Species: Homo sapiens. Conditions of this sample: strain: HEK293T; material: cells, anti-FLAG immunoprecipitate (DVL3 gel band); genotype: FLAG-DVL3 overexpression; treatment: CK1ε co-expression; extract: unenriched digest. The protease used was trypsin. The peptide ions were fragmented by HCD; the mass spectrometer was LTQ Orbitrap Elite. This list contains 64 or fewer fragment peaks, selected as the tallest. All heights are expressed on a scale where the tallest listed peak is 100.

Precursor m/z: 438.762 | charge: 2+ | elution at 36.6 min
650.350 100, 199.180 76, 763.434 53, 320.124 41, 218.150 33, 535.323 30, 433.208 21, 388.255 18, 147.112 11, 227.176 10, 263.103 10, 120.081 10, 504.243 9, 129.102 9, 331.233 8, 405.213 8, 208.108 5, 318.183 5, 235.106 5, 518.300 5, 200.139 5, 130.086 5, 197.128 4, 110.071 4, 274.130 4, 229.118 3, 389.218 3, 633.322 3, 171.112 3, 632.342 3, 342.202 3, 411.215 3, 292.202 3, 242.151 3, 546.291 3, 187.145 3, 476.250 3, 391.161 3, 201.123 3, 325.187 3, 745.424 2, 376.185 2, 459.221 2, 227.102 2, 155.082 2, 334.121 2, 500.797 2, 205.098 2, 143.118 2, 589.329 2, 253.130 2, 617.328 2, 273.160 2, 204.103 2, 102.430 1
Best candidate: IIDFGLAK
Est. probability: 50%
Next best: LIDFGLAK (confidence 50%)
Interpreted peaks for the leading candidate: F immonium 120.081, y1-H2O+ 129.102, y1-NH3+ 130.086, internal-GL-CO 143.118, y1+ 147.112, internal-GL 171.112, a2+ 199.180, y2-H2O+ 200.139, y2-NH3+ 201.123, internal-FG 205.098, y2+ 218.150, b2+ 227.176, internal-ID 229.118, internal-DF-CO 235.106, internal-GLA 242.151, internal-DF 263.103, internal-FGL 318.183, internal-DFG 320.124, y3+ 331.233, b3+ 342.202, internal-IDF 376.185, y4+ 388.255, internal-FGLA 389.218, internal-IDFG 433.208, y5-NH3+ 518.300, y5+ 535.323, b5+ 546.291, y6-H2O+ 632.342, y6-NH3+ 633.322, y6+ 650.350, y7-H2O+ 745.424, y7+ 763.434